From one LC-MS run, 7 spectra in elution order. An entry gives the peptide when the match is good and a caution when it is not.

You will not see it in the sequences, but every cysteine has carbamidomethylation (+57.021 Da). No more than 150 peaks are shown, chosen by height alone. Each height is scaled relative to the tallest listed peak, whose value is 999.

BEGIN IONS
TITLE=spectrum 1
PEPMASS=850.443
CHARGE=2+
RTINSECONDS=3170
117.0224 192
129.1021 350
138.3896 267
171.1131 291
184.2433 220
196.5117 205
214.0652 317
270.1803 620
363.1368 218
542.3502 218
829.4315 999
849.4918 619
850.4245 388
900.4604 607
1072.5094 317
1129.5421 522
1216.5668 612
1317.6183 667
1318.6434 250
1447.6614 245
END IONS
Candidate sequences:
1) IGVLTSGGDAPGMNGVVR: 0.90
Chemical formula: C71H122N22O24S
Calculated monoisotopic mass: 1698.8723 Da
Intensity explained: 57%
Protein's organism: Aspergillus brasiliensis
Peaks accounted for: 829.4315 y8, 1317.6183 y14, 270.1803 b3, 1216.5668 y13, 900.4604 y9, 1129.5421 y12, 1072.5094 y11, 171.1131 b2

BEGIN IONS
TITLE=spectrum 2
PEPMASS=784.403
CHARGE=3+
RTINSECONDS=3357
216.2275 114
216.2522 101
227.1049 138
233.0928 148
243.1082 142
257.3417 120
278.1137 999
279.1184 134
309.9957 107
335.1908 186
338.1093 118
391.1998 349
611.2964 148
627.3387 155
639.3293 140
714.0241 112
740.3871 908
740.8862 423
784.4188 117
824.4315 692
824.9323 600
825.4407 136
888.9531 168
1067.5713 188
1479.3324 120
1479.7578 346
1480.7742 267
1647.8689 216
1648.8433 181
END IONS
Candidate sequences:
1) YNLANGAPAPESVTNKIFETSK: 0.90
Chemical formula: C104H163N27O35
Calculated monoisotopic mass: 2350.1805 Da
Intensity explained: 74%
Protein's organism: Aspergillus brasiliensis
Peaks accounted for: 278.1137 b2, 740.3871 y13^2+, 824.4315 y15^2+, 824.9323 y15^2+ isotope, 740.8862 y13^2+ isotope, 391.1998 b3, 1479.7578 y13, 1647.8689 y15, 1067.5713 y9, 335.1908 y3, 627.3387 y11^2+, 611.2964 y5, 243.1082 internal ANG, 825.4407 y15^2+ 2nd isotope, 279.1184 b2 isotope

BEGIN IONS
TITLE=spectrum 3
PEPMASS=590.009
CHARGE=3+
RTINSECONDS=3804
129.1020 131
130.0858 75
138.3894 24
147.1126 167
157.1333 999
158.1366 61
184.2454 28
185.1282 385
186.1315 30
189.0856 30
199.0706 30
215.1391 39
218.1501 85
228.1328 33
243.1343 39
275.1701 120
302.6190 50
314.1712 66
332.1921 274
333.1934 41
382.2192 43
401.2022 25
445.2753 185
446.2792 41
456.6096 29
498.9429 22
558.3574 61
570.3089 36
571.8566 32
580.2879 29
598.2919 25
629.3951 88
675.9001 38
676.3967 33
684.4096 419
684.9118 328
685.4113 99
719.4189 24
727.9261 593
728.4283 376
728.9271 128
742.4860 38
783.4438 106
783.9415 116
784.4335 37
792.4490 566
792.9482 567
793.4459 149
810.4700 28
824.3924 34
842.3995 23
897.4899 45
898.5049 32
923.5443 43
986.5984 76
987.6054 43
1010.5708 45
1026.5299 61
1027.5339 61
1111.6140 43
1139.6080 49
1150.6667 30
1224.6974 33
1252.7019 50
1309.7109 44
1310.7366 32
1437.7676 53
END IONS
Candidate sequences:
1) ALESPQRPFLAILGGAK: 0.99
Chemical formula: C81H134N22O22
Calculated monoisotopic mass: 1767.0043 Da
Intensity explained: 89%
Protein's organism: Aspergillus brasiliensis
Peaks accounted for: 157.1333 a2, 727.9261 y14^2+, 792.9482 y15^2+ isotope, 792.4490 y15^2+, 684.4096 y13^2+, 185.1282 b2, 728.4283 y14^2+ isotope, 684.9118 y13^2+ isotope, 332.1921 y4, 445.2753 y5, 147.1126 y1, 793.4459 y15^2+ 2nd isotope, 129.1020 y1-18, 728.9271 y14^2+ 2nd isotope, 275.1701 y3, 783.9415 y15-17^2+, 783.4438 y15-18^2+, 685.4113 y13^2+ 2nd isotope, 629.3951 y7, 218.1501 y2, 986.5984 y10, 130.0858 y1-17, 314.1712 b3, 1027.5339 b9 isotope, 1026.5299 b9, 558.3574 y6, 158.1366 a2 isotope, 1139.6080 b10, 987.6054 y10 isotope, 382.2192 internal PQR, 446.2792 y5 isotope, 333.1934 y4 isotope, 215.1391 internal LE-28, 243.1343 internal LE, 675.9001 y13-17^2+, 742.4860 y8, 570.3089 b10^2+, 228.1328 internal LGG, 676.3967 y13-17^2+ isotope, 571.8566 y11^2+, 186.1315 b2 isotope, 401.2022 b4, 719.4189 y14-17^2+

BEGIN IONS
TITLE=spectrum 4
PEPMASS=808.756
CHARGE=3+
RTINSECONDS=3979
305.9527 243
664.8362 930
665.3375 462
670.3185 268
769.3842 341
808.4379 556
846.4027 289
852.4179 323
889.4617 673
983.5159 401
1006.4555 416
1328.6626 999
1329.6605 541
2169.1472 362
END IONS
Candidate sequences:
1) YGGKYTVTLIPGDGIGAEVAESVK: 0.60
Peaks accounted for: 1328.6626 y14, 664.8362 y14^2+, 889.4617 y9, 1329.6605 y14 isotope, 665.3375 y14^2+ isotope, 983.5159 b9, 769.3842 b7, 852.4179 b8-18, 670.3185 b6

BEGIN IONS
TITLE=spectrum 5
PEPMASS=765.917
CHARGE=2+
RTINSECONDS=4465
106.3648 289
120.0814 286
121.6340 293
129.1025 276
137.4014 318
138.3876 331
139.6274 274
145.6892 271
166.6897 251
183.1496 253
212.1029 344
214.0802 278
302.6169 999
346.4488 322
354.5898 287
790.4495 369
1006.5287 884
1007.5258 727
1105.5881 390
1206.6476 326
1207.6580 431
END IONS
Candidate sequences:
1) GGPLTVTDANLFLGR: 0.90
Chemical formula: C68H111N19O21
Calculated monoisotopic mass: 1529.8202 Da
Intensity explained: 46%
Peaks accounted for: 1006.5287 y9, 1007.5258 y9 isotope, 1207.6580 y11 isotope, 1105.5881 y10, 790.4495 y7, 212.1029 b3, 1206.6476 y11, 120.0814 F immonium

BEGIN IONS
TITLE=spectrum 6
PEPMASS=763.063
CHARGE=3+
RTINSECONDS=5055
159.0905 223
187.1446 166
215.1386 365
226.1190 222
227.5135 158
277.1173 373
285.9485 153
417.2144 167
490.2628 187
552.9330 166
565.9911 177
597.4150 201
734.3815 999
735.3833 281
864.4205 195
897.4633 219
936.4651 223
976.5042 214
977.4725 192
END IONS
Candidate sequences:
1) TILWNGPPGVFELEPFANGTK: 0.60
Peaks accounted for: 734.3815 y7, 277.1173 internal FE, 215.1386 b2, 735.3833 y7 isotope, 159.0905 W immonium, 976.5042 y9, 490.2628 y5, 187.1446 a2

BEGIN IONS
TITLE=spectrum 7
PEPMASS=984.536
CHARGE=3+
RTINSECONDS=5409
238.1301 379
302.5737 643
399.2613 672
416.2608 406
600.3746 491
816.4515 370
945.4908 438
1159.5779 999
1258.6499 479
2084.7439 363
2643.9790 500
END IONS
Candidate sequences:
1) ALLTPSNILVLDEATAAVDVETDALLQR: 0.90
Chemical formula: C129H219N33O45
Calculated monoisotopic mass: 2950.5863 Da
Intensity explained: 67%
Protein's organism: Aspergillus brasiliensis
Peaks accounted for: 1159.5779 y10, 399.2613 b4, 600.3746 y5, 1258.6499 y11, 945.4908 y8, 416.2608 y3, 816.4515 y7

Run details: Taxonomy: Aspergillus brasiliensis CBS 101740. Sample details: strain: CBS 101740; material: conidia; treatment: untreated control; dose: 0 J/cm2. Protein cleavage by trypsin. For these measurements the instrument was Q Exactive HF.